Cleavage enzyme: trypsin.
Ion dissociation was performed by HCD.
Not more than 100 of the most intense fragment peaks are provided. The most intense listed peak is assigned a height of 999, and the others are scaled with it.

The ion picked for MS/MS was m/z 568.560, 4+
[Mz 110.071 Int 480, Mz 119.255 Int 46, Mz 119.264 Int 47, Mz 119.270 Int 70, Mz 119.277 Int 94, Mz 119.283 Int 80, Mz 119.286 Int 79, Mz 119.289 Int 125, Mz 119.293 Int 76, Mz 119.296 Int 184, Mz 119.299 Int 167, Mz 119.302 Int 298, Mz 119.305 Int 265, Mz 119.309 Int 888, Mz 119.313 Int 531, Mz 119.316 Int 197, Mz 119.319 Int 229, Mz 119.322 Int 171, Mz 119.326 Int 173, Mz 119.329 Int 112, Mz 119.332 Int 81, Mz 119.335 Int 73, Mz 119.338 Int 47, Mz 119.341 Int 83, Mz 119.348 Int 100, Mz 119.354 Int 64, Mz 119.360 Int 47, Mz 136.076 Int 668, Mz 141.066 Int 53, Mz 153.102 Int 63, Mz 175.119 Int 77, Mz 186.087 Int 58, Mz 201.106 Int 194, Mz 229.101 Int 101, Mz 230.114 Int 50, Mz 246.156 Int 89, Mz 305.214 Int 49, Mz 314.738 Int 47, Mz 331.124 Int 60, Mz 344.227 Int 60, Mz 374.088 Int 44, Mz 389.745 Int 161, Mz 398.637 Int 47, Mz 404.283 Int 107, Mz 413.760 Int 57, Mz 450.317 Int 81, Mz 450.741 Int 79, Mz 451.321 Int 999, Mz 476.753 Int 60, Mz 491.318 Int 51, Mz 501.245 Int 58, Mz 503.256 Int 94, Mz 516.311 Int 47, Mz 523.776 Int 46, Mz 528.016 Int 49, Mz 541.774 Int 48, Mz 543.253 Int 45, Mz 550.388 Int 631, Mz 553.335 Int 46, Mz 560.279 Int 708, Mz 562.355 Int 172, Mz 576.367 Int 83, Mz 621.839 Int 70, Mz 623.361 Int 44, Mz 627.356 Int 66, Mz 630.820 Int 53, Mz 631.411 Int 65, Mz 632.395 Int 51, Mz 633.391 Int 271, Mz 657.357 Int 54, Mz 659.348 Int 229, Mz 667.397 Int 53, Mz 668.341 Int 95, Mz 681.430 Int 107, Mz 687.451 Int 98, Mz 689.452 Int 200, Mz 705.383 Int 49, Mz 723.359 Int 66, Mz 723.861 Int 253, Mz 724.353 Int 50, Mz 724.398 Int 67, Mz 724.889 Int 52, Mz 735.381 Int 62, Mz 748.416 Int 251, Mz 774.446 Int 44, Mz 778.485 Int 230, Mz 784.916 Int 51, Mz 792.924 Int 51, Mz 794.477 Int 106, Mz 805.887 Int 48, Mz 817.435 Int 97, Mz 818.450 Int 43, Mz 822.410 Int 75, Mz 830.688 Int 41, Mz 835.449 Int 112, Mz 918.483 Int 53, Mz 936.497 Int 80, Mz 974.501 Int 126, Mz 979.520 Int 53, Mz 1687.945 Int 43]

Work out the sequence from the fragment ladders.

Taking the precursor at m/z 568.560 with its charge of 4+, we get a neutral mass of 2270.211 Da.

The y ladder begins at 19.018 (water plus a proton) and is read from the C-terminus:
y1 451.321: +432.303 = K(+304.21)
y2 550.388: +99.067 = V
y3 681.430: +131.042 = M
y4 778.485: +97.055 = P
Final y -> MH+: 1492.73 = residues left unassigned

Starting from a proton (1.007), the b series reads from the N-terminus:
b1 404.283: +403.276 = V with the terminal +304.21
b2 491.318: +87.035 = S
b3 562.355: +71.037 = A
b4 633.391: +71.036 = A
b5 748.416: +115.025 = D
b6 835.449: +87.033 = S
b7 936.497: +101.048 = T

Between the cleavages of b 936.497 and y 778.485, by the precursor mass: 557.24 = residues left unassigned

These steps get as far as [+304.2071]-VSAADST<557.24>PMVK[+304.2071], leaving the gaps open.

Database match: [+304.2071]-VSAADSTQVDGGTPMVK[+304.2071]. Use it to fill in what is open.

Gap 557.24 -> QVDGGT (557.245)
The peptide's calculated mass is 2270.207 Da.

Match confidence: confident
Interpreted peaks: 451.321 = y1 | 550.388 = y2 | 633.391 = b4 | 748.416 = b5 | 778.485 = y4 | 562.355 = b3 | 389.745 = y4²⁺ | 835.449 = b6 | 681.430 = y3 | 404.283 = b1 | 817.435 = b6-H2O | 936.497 = b7 | 331.124 = int DGGT | 918.483 = b7-H2O | 491.318 = b2 | 230.114 = int SAA | 305.214 = cleaved tag